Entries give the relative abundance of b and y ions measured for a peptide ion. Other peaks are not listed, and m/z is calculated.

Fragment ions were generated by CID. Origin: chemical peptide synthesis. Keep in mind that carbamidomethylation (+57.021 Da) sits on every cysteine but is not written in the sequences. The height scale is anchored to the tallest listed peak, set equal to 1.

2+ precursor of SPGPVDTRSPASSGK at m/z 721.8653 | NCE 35
204.1343[0.01] (y2)
242.1135[0.01] (b3)
291.1663[0.03] (y3)
317.1638[0.01] (y7++)
339.1663[0.01] (b4)
378.1983[0.04] (y4)
395.2143[0.01] (y8++)
438.2347[0.01] (b5)
445.7382[0.06] (y9++)
449.2249[0.01] (b9++)
449.2354[0.01] (y5)
503.2516[0.01] (y10++)
533.2698[0.01] (b11++)
546.2882[0.05] (y6)
553.2617[0.13] (b6)
576.7858[0.01] (b12++)
601.3122[0.29] (y12++)
620.3018[0.01] (b13++)
629.8229[1.00] (y13++)
633.3203[0.05] (y7)
648.8126[0.03] (b14++)
654.3093[0.01] (b7)
678.3493[0.11] (y14++)
789.4213[0.02] (y8)
810.4105[0.03] (b8)
890.4690[0.33] (y9)
897.4424[0.05] (b9)
994.4952[0.01] (b10)
1005.4960[0.08] (y10)
1065.5323[0.05] (b11)
1104.5643[0.01] (y11)
1152.5643[0.04] (b12)
1201.6172[0.06] (y12)
1239.5964[0.02] (b13)
1258.6385[0.07] (y13)
1296.6179[0.03] (b14)
1355.6914[0.01] (y14)

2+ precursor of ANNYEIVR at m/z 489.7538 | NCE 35
175.1190[0.29] (y1)
186.0873[0.32] (b2)
274.1874[0.39] (y2)
300.1302[0.16] (b3)
340.1923[0.01] (y5++)
387.2714[0.37] (y3)
397.2138[0.17] (y6++)
454.2352[0.27] (y7++)
463.1936[0.43] (b4)
516.3140[0.94] (y4)
592.2361[0.10] (b5)
679.3774[0.59] (y5)
705.3203[0.11] (b6)
793.4203[1.00] (y6)
804.3887[0.20] (b7)
907.4632[0.03] (y7)

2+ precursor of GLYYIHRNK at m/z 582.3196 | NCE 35
171.1128[0.01] (b2)
261.1557[0.11] (y2)
277.6615[0.05] (y4++)
334.1761[0.42] (b3)
334.2036[0.42] (y5++)
374.1949[0.01] (b6++)
415.7352[0.24] (y6++)
417.2568[0.33] (y3)
452.2454[0.13] (b7++)
497.2395[1.00] (b4)
497.2669[1.00] (y7++)
509.2669[0.21] (b8++)
554.3157[0.91] (y4)
610.3235[0.08] (b5)
667.3998[0.58] (y5)
747.3824[0.23] (b6)
830.4631[0.38] (y6)
903.4835[0.15] (b7)
993.5265[0.11] (y7)
1017.5265[0.06] (b8)

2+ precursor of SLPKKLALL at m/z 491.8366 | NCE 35
201.1234[0.04] (b2)
213.6392[0.01] (b4++)
245.1860[0.02] (y2)
298.1761[0.01] (b3)
316.2231[0.01] (y3)
334.2287[0.01] (b6++)
343.2522[0.01] (y6++)
369.7473[0.01] (b7++)
391.7786[1.00] (y7++)
426.2711[0.01] (b4)
426.2893[0.01] (b8++)
429.3072[0.01] (y4)
448.3206[0.01] (y8++)
554.3661[0.01] (b5)
557.4021[0.02] (y5)
667.4501[0.01] (b6)
685.4971[0.02] (y6)
738.4872[0.02] (b7)
782.5499[0.22] (y7)
851.5713[0.01] (b8)

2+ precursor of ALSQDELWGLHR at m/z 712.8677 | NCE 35
272.1605[0.02] (b3)
312.1779[0.19] (y2)
391.2270[0.01] (y6++)
400.2191[0.03] (b4)
425.2619[0.13] (y3)
482.2834[0.61] (y4)
513.2618[0.05] (y8++)
515.2460[0.11] (b5)
577.2911[0.11] (y9++)
620.8071[1.00] (y10++)
644.2886[0.06] (b6)
668.3627[0.65] (y5)
677.3491[0.08] (y11++)
757.3727[0.08] (b7)
781.4468[0.26] (y6)
910.4894[0.32] (y7)
943.4520[0.11] (b8)
1000.4734[0.05] (b9)
1025.5164[0.31] (y8)
1113.5575[0.07] (b10)
1153.5748[0.05] (y9)
1240.6069[0.12] (y10)
1250.6165[0.15] (b11)

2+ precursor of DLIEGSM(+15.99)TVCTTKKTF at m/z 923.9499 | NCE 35
267.1339[0.02] (y2)
342.2024[0.11] (b3)
395.2289[0.22] (y3)
471.2449[0.09] (b4)
523.3239[0.15] (y4)
528.2664[0.05] (b5)
543.2866[0.02] (y9++)
615.2985[0.07] (b6)
616.8043[0.04] (y10++)
624.3715[0.16] (y5)
660.3203[0.03] (y11++)
688.8311[0.24] (y12++)
725.4192[0.22] (y6)
726.8391[0.12] (b13++)
753.3524[0.42] (y13++)
762.3339[0.04] (b7)
790.8866[0.05] (b14++)
809.8944[0.71] (y14++)
841.4104[1.00] (b15++)
863.3815[0.11] (b8)
885.4499[0.73] (y7)
962.4500[0.12] (b9)
984.5182[0.17] (y8)
1085.5659[0.23] (y9)
1122.4806[0.05] (b10)
1223.5282[0.04] (b11)
1232.6013[0.10] (y10)
1319.6334[0.09] (y11)
1324.5759[0.04] (b12)
1376.6549[0.35] (y12)
1452.6709[0.07] (b13)
1505.6974[0.19] (y13)
1580.7659[0.05] (b14)
1618.7815[0.01] (y14)

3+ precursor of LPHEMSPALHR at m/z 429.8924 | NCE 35
156.5926[0.09] (y2++)
175.1190[0.15] (y1)
211.1441[0.19] (b2)
213.1346[0.20] (y3++)
239.1264[0.04] (b4++)
248.6532[0.06] (y4++)
297.1795[0.83] (y5++)
304.6467[0.02] (b5++)
312.1779[0.49] (y2)
340.6956[0.18] (y6++)
348.1627[0.18] (b6++)
348.2030[0.18] (b3)
396.6891[0.29] (b7++)
406.2158[0.18] (y7++)
425.2619[0.48] (y3)
470.7371[0.28] (y8++)
477.2456[0.03] (b4)
488.7497[0.17] (b9++)
496.2990[0.26] (y4)
539.2665[1.00] (y9++)
557.2791[0.18] (b10++)
587.7929[0.84] (y10++)
593.3518[0.27] (y5)
608.2861[0.07] (b5)
680.3839[0.05] (y6)
695.3181[0.26] (b6)
792.3709[0.01] (b7)
811.4243[0.02] (y7)
863.4080[0.14] (b8)
940.4669[0.01] (y8)
976.4921[0.03] (b9)

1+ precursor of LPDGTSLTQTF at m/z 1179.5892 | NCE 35
326.1711[0.01] (b3)
383.1925[0.02] (b4)
395.1925[0.07] (y3)
484.2402[0.11] (b5)
496.2402[0.09] (y4)
571.2722[0.27] (b6)
609.3243[0.07] (y5)
684.3563[0.41] (b7)
696.3563[0.06] (y6)
785.4039[0.35] (b8)
797.4039[0.03] (y7)
854.4254[0.11] (y8)
913.4625[1.00] (b9)
969.4524[0.13] (y9)
1014.5102[0.57] (b10)
1066.5051[0.58] (y10)

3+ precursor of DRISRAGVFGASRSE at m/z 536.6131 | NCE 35
193.1133[0.01] (b3++)
196.1004[0.01] (y3++)
235.0925[0.07] (y2)
272.1353[0.08] (b2)
275.1350[0.01] (y5++)
303.6457[0.01] (y6++)
314.6799[0.15] (b5++)
350.1985[0.02] (b6++)
377.1799[0.09] (y7++)
378.7092[0.04] (b7++)
385.2194[0.02] (b3)
391.1936[0.03] (y3)
426.7141[0.09] (y8++)
428.2434[0.06] (b8++)
455.2249[0.54] (y9++)
472.2514[0.09] (b4)
478.2256[0.37] (y4)
490.7434[0.02] (y10++)
501.7776[0.07] (b9++)
549.2627[0.19] (y5)
565.8069[0.14] (b11++)
568.7940[0.03] (y11++)
606.2842[0.87] (y6)
609.3229[0.19] (b12++)
612.3100[0.23] (y12++)
628.3525[0.01] (b5)
668.8521[1.00] (y13++)
699.3896[0.03] (b6)
730.8895[0.04] (b14++)
753.3526[0.51] (y7)
756.4111[0.01] (b7)
852.4210[0.04] (y8)
855.4796[0.01] (b8)
909.4424[0.05] (y9)
980.4796[0.08] (y10)
1059.5695[0.01] (b10)
1130.6066[0.01] (b11)
1217.6385[0.01] (b12)

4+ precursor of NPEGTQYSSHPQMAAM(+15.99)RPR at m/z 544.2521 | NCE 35
175.1190[0.01] (y1)
192.4409[0.01] (y4+++)
212.1030[0.04] (b2)
214.6400[0.01] (y3++)
216.1200[0.01] (y5+++)
272.1717[0.01] (y2)
283.4792[0.01] (y7+++)
288.1577[0.01] (y4++)
326.1653[0.01] (y8+++)
341.1456[0.06] (b3)
358.5163[0.06] (y9+++)
398.1670[0.03] (b4)
404.2026[0.04] (y10+++)
424.7151[0.01] (y7++)
428.2728[0.01] (y3)
433.2133[0.05] (y11+++)
462.2239[0.22] (y12+++)
499.2147[0.02] (b5)
537.2708[0.14] (y9++)
551.2334[0.01] (b10++)
575.3082[0.01] (y4)
611.9543[0.96] (y16+++)
634.9456[0.01] (b17+++)
649.3162[1.00] (y11++)
654.9685[0.24] (y17+++)
663.7891[0.01] (b12++)
667.2965[0.01] (b18+++)
692.8323[0.12] (y12++)
717.3824[0.01] (y6)
790.3366[0.01] (b7)
848.4229[0.01] (y7)
873.8641[0.01] (b16++)
877.3687[0.01] (b8)
917.4278[0.01] (y16++)
964.4007[0.01] (b9)
1030.4755[0.01] (y18++)
1101.4596[0.01] (b10)

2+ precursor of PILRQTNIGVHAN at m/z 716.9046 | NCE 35
305.6690[0.01] (y6++)
324.2282[0.02] (b3)
341.1568[0.16] (y3)
440.2252[0.03] (y4)
480.3293[0.04] (b4)
497.2467[0.12] (y5)
497.2956[0.12] (b9++)
546.8298[0.04] (b10++)
555.2941[0.04] (y10++)
608.3879[0.01] (b5)
610.3307[0.04] (y6)
611.8362[0.01] (y11++)
615.3593[0.55] (b11++)
650.8779[1.00] (b12++)
668.3782[0.05] (y12++)
823.4785[0.09] (b7)
825.4213[0.01] (y8)
936.5625[0.17] (b8)
953.4799[0.01] (y9)
993.5840[0.07] (b9)
1092.6523[0.55] (b10)
1109.5811[0.01] (y10)
1229.7113[0.01] (b11)